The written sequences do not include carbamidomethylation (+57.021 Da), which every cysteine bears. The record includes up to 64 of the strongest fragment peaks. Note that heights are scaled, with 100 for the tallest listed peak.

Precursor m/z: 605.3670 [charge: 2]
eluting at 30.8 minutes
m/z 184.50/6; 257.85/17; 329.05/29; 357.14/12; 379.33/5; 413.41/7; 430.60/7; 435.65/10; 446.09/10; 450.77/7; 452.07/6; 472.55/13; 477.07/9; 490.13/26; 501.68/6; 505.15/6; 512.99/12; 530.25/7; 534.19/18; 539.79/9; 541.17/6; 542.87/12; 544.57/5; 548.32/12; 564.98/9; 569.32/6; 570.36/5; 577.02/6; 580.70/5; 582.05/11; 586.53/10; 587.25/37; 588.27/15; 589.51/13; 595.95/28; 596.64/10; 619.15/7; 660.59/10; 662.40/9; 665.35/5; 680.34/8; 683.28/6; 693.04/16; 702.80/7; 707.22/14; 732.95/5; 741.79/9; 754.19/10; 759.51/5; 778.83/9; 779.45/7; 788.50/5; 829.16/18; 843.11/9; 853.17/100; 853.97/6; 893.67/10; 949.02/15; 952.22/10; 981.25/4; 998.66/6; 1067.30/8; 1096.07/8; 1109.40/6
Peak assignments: 530.25 (y5) | 853.17 (y8) | 952.22 (y9) | 1067.30 (y10) | 534.19 (y10^2) | 257.85 (b3) | 357.14 (b4) | 680.34 (b7) | 512.99 (y5-NH3) | 329.05 (a4) | 595.95 (precursor-H2O^2)
Best match: AADVPIIVAVNK
Confidence in the match: 90%
Modified residues: none | Cleavages seen: 4 of 11 | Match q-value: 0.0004 | Protein's organism: Trichococcus patagoniensis | Residues whose order the peaks leave open: P5-I7, V8-K12

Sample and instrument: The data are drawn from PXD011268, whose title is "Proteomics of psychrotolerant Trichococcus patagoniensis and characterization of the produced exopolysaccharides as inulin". The sample material stems from Trichococcus patagoniensis. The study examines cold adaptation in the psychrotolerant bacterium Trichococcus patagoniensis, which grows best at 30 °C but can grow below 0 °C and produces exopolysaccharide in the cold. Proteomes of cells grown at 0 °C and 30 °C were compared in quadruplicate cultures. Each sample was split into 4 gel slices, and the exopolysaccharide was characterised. Conditions of this sample: strain: DSM 18806T; material: cells; treatment: growth at 0 °C; extract: French press lysate, in-gel tryptic digest; fraction: gel slice b. The protease here was trypsin. Acquisition details: instrument LTQ Orbitrap, fragmentation CID. Fragment masses are of low resolution, good to about 0.5 m/z.